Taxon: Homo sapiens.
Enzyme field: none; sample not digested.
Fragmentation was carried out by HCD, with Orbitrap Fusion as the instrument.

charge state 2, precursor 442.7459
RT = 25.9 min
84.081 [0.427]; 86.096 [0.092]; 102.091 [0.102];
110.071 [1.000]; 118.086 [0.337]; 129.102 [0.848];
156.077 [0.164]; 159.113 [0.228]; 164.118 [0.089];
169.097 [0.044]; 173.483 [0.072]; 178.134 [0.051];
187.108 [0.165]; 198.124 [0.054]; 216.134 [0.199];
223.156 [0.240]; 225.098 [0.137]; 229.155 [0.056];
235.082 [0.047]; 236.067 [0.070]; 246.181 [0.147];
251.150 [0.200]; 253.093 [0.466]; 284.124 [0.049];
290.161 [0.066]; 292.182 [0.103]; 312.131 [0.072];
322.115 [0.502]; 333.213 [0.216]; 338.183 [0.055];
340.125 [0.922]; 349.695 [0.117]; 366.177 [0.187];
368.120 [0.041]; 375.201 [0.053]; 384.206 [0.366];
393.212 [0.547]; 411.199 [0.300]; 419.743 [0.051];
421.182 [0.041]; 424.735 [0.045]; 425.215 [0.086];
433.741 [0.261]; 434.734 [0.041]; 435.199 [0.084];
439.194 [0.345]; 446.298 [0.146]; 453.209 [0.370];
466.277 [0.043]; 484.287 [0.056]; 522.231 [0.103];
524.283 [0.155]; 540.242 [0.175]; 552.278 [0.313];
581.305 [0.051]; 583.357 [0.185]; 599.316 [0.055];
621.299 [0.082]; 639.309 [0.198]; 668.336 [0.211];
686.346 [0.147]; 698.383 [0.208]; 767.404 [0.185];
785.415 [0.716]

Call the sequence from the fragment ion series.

The precursor has m/z 442.7459 and charge 2+, which gives a neutral mass of 883.477 Da.

y series, reading in from the C-terminus, initial value water plus a proton (19.018):
y1 118.086: +99.068 = V
y2 246.181: +128.095 = K
y3 333.213: +87.032 = S
y4 446.298: +113.085 = L/I
y5 583.357: +137.059 = H
y6 698.383: +115.026 = D
y7 785.415: +87.032 = S
How far from the last y ion to MH+? 99.07 = V

Start at 1.007 (a proton) and follow the b series from the N-terminus:
b2 187.108: +186.101 = a gap that could be S + V
b4 439.194: +252.086 = a gap that could be D + H
b5 552.278: +113.084 = L/I
b6 639.309: +87.031 = S
b7 767.404: +128.095 = K
What is left from the last b ion to MH+ less water: 99.07 = V

The matched peptide is VSDHISKV, calculated mass 883.476 Da. The mass differences alone cannot distinguish L from I.

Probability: 0.99
Fragment matches: immonium K-NH3 84.081; immonium L/I 86.096; immonium H 110.071; y1 118.086; a2 159.113; b2-H2O 169.097; b2 187.108; internal-SK-H2O 198.124; internal-SK 216.134; internal-HI-CO 223.156; internal-DH-CO 225.098; y2-NH3 229.155; y2 246.181; internal-HI 251.150; internal-DH 253.093; b3-H2O 284.124; y5++ 292.182; internal-SDH-H2O 322.115; y3 333.213; internal-HIS 338.183; internal-SDH 340.125; y6++ 349.695; internal-DHI 366.177; b7-H2O++ 375.201; b7++ 384.206; y7++ 393.212; a4 411.199; b4-H2O 421.182; parent-H2O++ 433.741; b4 439.194; y4 446.298; internal-SDHI 453.209; internal-HISK 466.277; a5 524.283; b5 552.278; y5 583.357; b6-H2O 621.299; b6 639.309; y6 698.383; b7 767.404; y7 785.415